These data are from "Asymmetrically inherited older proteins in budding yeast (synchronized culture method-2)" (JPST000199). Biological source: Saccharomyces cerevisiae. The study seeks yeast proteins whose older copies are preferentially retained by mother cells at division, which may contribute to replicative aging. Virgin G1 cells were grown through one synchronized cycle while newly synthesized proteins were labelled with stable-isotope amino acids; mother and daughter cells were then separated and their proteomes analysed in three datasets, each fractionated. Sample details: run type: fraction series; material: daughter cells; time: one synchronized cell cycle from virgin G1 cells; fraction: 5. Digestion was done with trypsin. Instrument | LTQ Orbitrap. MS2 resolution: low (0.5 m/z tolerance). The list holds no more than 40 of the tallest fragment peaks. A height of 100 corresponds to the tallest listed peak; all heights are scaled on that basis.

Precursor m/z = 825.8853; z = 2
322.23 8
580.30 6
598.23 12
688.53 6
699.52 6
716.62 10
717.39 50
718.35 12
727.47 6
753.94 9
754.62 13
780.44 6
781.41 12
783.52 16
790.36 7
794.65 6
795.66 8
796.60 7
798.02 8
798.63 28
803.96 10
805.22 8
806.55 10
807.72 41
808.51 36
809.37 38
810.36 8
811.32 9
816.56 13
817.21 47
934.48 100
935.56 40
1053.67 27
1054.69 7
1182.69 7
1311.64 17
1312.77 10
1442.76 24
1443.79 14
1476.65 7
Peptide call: HAMEELPGTQFNDR[Label:13C(6)], 85%
Modified residues: a heavy SILAC label on R14
Chemical formula: C63[13C]6H105N21O24S
Error: -0.2 ppm
Intensity explained: 27%
Protein match: Splicing factor MUD2 (MUD2, P36084)
Protein's organism: Saccharomyces cerevisiae
Neutral mass: 1649.756 Da
Order taken from the database: H1-A2, L6-R14
Assignments: parent-H2O++ (817.21), y9 (1053.67), y12 (1442.76), y11 (1311.64), y12 iso1 (1443.79), b5 (598.23), y11 iso1 (1312.77), b3-H2O (322.23), y10 (1182.69), b7-H2O (790.36), y9 iso1 (1054.69), a7 (780.44), b5-H2O (580.30)